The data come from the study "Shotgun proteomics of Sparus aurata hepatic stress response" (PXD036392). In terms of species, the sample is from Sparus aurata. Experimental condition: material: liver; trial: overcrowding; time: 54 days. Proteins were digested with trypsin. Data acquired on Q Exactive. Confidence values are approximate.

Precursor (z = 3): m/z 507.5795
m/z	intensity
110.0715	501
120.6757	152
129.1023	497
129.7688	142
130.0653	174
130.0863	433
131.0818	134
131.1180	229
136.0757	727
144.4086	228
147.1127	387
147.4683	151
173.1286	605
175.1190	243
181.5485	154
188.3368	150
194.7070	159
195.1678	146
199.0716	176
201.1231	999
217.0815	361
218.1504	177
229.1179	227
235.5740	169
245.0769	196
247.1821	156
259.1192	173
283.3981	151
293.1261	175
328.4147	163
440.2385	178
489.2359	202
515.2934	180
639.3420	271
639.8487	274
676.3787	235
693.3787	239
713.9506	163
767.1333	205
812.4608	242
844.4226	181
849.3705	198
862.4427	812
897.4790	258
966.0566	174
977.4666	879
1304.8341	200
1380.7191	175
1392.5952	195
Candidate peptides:
#1 VEDTVDGEERPFK - 90%
Modified residues: none | Theoretical neutral mass: 1519.7155 Da | Source protein: Caldesmon 1b (A0A671WYI9) | Residues: 256-268 | Organism: Sparus aurata
Explained peaks:
* 129.1023 = y_1-18
* 130.0863 = y_1-17
* 147.1127 = y_1
* 201.1231 = a_2
* 229.1179 = b_2
* 489.2359 = y_8^2
* 676.3787 = y_5
* 844.4226 = y_7-18
* 862.4427 = y_7
* 977.4666 = y_8